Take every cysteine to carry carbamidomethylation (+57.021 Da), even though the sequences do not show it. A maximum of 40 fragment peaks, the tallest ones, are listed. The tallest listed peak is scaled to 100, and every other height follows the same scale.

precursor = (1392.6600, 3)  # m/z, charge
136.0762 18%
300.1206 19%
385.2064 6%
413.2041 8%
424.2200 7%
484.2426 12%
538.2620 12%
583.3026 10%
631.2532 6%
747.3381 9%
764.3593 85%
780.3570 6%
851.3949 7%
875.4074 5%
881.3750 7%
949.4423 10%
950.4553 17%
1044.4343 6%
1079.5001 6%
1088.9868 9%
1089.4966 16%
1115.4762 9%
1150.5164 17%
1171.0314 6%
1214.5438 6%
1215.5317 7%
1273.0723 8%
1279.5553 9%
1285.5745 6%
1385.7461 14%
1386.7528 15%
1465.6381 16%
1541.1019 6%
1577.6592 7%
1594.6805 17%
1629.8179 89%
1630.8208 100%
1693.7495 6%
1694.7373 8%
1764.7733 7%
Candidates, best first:
1) EMTKNQVSLTCLVKGFYPSDIAVEWESNGQPENNYK (high, 90%)
PTMs: only the fixed ones
Theoretical neutral mass: 4174.9616 Da
Bonds covered: 11 of 35
Taxon: Homo sapiens
Interpreted peaks:
136.0762 18% <immonium Y>
300.1206 19% <internal-PSD>
385.2064 6% <unknown>
413.2041 8% <internal-PSDI>
424.2200 7% <y3>
484.2426 12% <internal-PSDIA>
538.2620 12% <y4>
583.3026 10% <unknown>
631.2532 6% <unknown>
747.3381 9% <y6-NH3>
764.3593 85% <y6>
780.3570 6% <unknown>
851.3949 7% <unknown>
875.4074 5% <unknown>
881.3750 7% <unknown>
949.4423 10% <y8>
950.4553 17% <unknown>
1044.4343 6% <unknown>
1079.5001 6% <unknown>
1088.9868 9% <y19 2+>
1089.4966 16% <y19 2+ isotope>
1115.4762 9% <unknown>
1150.5164 17% <y10>
1171.0314 6% <unknown>
1214.5438 6% <unknown>
1215.5317 7% <unknown>
1273.0723 8% <unknown>
1279.5553 9% <y11>
1285.5745 6% <unknown>
1385.7461 14% <unknown>
1386.7528 15% <unknown>
1465.6381 16% <y12>
1541.1019 6% <unknown>
1577.6592 7% <y13-NH3>
1594.6805 17% <y13>
1629.8179 89% <unknown>
1630.8208 100% <unknown>
1693.7495 6% <y14>
1694.7373 8% <unknown>
1764.7733 7% <y15>

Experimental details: organism=Homo sapiens. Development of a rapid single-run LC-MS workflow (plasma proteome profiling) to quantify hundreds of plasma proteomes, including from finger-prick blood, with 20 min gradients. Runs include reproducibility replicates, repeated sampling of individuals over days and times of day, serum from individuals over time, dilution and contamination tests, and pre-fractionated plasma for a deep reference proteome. Fragmentation method: HCD.